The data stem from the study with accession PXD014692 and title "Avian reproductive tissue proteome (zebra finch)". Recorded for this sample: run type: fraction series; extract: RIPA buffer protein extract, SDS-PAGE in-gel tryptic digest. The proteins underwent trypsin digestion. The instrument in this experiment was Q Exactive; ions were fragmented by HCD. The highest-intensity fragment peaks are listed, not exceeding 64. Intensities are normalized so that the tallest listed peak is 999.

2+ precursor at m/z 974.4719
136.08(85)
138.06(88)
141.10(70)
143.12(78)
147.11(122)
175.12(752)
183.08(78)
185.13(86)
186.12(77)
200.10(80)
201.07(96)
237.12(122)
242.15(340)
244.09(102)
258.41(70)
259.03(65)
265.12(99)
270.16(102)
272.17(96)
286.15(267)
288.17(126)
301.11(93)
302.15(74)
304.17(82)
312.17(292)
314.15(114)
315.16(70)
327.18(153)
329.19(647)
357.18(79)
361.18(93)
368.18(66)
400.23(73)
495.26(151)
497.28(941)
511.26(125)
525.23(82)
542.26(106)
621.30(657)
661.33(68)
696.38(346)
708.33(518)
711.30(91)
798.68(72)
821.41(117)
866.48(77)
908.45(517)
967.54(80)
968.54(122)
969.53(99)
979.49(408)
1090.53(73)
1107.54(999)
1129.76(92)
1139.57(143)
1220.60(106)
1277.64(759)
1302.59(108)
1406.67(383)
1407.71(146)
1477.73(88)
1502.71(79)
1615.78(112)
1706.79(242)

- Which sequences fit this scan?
  LQDNAEGIQASLSPYADR [confident, 99%]

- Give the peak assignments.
  136.08 (imm. Y) | 175.12 (y1) | 200.10 (internal QA) | 242.15 (b2) | 244.09 (internal QD) | 301.11 (internal DNA) | 357.18 (b3) | 361.18 (y3) | 525.23 (b5-NH3) | 542.26 (b5) | 621.30 (y5) | 708.33 (y6) | 711.30 (b7-NH3) | 821.41 (y7) | 908.45 (y8) | 979.49 (y9) | 1090.53 (y10-NH3) | 1107.54 (y10) | 1220.60 (y11) | 1277.64 (y12) | 1406.67 (y13) | 1477.73 (y14) | 1706.79 (y16)

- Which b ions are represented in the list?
  b2, b3 and b5.

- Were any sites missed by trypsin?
  None present.